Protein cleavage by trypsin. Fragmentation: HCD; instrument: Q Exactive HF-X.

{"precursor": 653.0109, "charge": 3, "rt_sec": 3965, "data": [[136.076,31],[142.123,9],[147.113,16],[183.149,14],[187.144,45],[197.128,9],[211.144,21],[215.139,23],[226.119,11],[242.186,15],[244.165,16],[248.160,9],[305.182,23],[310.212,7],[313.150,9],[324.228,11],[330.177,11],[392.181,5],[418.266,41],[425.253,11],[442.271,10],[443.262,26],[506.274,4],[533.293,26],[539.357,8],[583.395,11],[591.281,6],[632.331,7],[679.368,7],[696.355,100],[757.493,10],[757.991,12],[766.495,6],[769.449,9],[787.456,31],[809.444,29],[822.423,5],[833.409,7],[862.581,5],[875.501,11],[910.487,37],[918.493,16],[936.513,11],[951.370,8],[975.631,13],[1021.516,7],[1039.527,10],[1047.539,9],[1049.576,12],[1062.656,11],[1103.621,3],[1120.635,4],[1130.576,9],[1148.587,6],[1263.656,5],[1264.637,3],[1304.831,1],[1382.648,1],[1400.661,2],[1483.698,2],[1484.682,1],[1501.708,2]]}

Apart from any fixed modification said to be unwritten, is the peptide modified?
The answer is no.

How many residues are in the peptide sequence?
Residues: 17.

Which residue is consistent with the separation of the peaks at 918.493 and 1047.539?
gap=129.046; residue=glutamate (E); residue mass=129.043

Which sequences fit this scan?
1. LTLKTTEMETIYDLGTK, probability 99%

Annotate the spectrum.
imm Y at 136.076, y(1) at 147.113, a(2) at 187.144, b(2)-18 at 197.128, b(2) at 215.139, int LK at 242.186, y(2) at 248.160, y(3) at 305.182, b(3)-18 at 310.212, int IYD at 392.181, y(4) at 418.266, y(5) at 533.293, b(5)-18 at 539.357, y(6) at 696.355, b(7)-18 at 769.449, b(7) at 787.456, y(7) at 809.444, y(8) at 910.487, b(8) at 918.493, y(9)-18 at 1021.516, y(9) at 1039.527, b(9) at 1047.539, b(10)-18 at 1130.576, b(10) at 1148.587, y(12)-18 at 1382.648, y(12) at 1400.661, y(13)-18 at 1483.698, y(13)-17 at 1484.682, y(13) at 1501.708
Probably co-isolated: SNKIPLLKSPLLPLPTPK (3+, m/z 652.75): y(2) at 244.165, b(3) at 330.177, b(4) at 443.262, y(10) at 1062.656, b(12) at 1304.831